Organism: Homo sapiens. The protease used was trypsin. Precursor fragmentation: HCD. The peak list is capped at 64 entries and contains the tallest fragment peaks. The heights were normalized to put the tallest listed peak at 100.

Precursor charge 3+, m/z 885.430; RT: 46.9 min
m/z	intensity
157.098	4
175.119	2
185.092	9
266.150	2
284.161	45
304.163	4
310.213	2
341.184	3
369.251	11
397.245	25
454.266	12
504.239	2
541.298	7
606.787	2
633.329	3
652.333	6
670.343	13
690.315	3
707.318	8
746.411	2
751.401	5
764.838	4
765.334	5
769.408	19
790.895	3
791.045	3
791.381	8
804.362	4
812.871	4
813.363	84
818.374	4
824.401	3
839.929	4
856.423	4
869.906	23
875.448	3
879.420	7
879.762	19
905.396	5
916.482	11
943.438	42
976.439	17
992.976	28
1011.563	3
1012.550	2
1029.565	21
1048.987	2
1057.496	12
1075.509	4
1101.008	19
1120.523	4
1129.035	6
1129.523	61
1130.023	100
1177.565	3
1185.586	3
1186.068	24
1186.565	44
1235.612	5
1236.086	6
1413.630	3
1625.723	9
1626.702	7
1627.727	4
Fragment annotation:
* 175.119 = y1
* 304.163 = y2
* 504.239 = y4
* 690.315 = y6
* 818.374 = y8
* 905.396 = y9
* 976.439 = y10
* 1075.509 = y11
* 606.787 = y12++
* 1413.630 = y14
* 707.318 = y14++
* 764.838 = y15++
* 1625.723 = y16
* 813.363 = y16++
* 869.906 = y17++
* 943.438 = y18++
* 992.976 = y19++
* 1057.496 = y20++
* 1101.008 = y21++
* 1129.523 = y22++
* 1186.068 = y23++
* 791.045 = y23+++
* 1235.612 = y24++
* 856.423 = y25+++
* 185.092 = b2
* 284.161 = b3
* 397.245 = b4
* 454.266 = b5
* 541.298 = b6
* 670.343 = b7
* 769.408 = b8
* 916.482 = b9
* 1029.565 = b10
* 839.929 = b16++
* 875.448 = b17++
* 804.362 = y16-H2O++
* 1048.987 = y20-NH3++
* 1120.523 = y22-H2O++
* 1177.565 = y23-NH3++
* 266.150 = b3-H2O
* 652.333 = b7-H2O
* 751.401 = b8-H2O
* 1011.563 = b10-H2O
* 157.098 = a2
* 369.251 = a4
* 879.420 = precursor-H2O+++
* 879.762 = precursor-NH3+++
* 310.213 = int(PVI)
* 765.334 = y15++ M+1
* 1130.023 = y22++ M+1
* 1186.565 = y23++ M+1
Top candidate: SPVIGSEVFLPN(+0.98)SNHVASGAGEAEER
How sure: fairly confident
Competing matches: SPVIGSEVFLPNSN(+0.98)HVASGAGEAEER - doubtful
Modified residues: deamidation on N12
Calculated mass: 2653.2620 Da
Explained intensity: 93%
Bond coverage: 21 of 25
From protein: Protein PML (PML, P29590)
Location: 530-555